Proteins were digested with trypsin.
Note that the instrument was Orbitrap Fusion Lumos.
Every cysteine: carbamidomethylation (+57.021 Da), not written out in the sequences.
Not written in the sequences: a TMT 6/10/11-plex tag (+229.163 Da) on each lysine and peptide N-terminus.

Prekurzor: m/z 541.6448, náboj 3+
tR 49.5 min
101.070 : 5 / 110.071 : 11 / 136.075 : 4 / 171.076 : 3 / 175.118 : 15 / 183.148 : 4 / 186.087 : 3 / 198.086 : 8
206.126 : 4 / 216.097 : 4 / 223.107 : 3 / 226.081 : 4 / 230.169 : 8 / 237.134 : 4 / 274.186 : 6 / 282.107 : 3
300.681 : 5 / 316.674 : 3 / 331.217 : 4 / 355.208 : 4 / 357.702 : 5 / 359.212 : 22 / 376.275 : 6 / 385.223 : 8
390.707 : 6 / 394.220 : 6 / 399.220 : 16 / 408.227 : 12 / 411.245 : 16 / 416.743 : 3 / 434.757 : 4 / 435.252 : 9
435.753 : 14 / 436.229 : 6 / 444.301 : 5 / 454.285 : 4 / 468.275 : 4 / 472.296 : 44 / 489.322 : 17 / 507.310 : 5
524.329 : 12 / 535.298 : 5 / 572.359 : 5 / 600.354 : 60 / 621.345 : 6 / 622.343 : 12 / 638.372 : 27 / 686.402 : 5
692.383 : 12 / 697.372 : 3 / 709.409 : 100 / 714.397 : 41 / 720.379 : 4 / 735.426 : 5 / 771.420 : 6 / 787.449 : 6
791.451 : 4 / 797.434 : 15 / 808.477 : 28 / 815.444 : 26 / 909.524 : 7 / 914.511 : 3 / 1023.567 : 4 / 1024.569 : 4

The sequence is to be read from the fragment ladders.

Given a precursor m/z of 541.6448 and a charge of 3+, the neutral mass equals 1621.913 Da.

The y series is read from the C-terminus and starts from water plus a proton (19.018):
y1 175.118: +156.100 = R
y2 274.186: +99.068 = V
y3 411.245: +137.059 = H
y4 524.329: +113.084 = L/I
y5 638.372: +114.043 = N
y6 709.409: +71.037 = A
y7 808.477: +99.068 = V
y8 909.524: +101.047 = T
y9 1023.567: +114.043 = N
Final y -> MH+: 599.35 = residues not identified by this step

The b ions, taken from the N-terminus, build up from a proton (1.007):
b1 359.212: +358.205 = E with the terminal +229.16
b2 472.296: +113.084 = L/I
b3 600.354: +128.058 = Q
b4 714.397: +114.043 = N
b5 815.444: +101.047 = T
b6 914.511: +99.067 = V

We match the spectrum to ELQNTVANLHVR, calculated mass 1621.910 Da. Note that the steps do not separate L from I.

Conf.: 0.99
Interpreted peaks:
m/z 175.118: y1
m/z 274.186: y2
m/z 411.245: y3
m/z 206.126: y3++
m/z 524.329: y4
m/z 638.372: y5
m/z 709.409: y6
m/z 355.208: y6++
m/z 808.477: y7
m/z 909.524: y8
m/z 1023.567: y9
m/z 359.212: b1
m/z 472.296: b2
m/z 600.354: b3
m/z 714.397: b4
m/z 815.444: b5
m/z 914.511: b6
m/z 394.220: y3-NH3
m/z 621.345: y5-NH3
m/z 692.383: y6-NH3
m/z 791.451: y7-NH3
m/z 454.285: b2-H2O
m/z 697.372: b4-NH3
m/z 797.434: b5-H2O
m/z 331.217: a1
m/z 444.301: a2
m/z 572.359: a3
m/z 686.402: a4
m/z 787.449: a5
m/z 186.087: int(AN)
m/z 198.086: int(NT-H2O)
m/z 216.097: int(NT)
m/z 237.134: int(HV)
m/z 436.229: int(ANLH)
m/z 101.070: immonium Q
m/z 110.071: immonium H
m/z 230.169: whole tag
m/z 1024.569: y9 M+1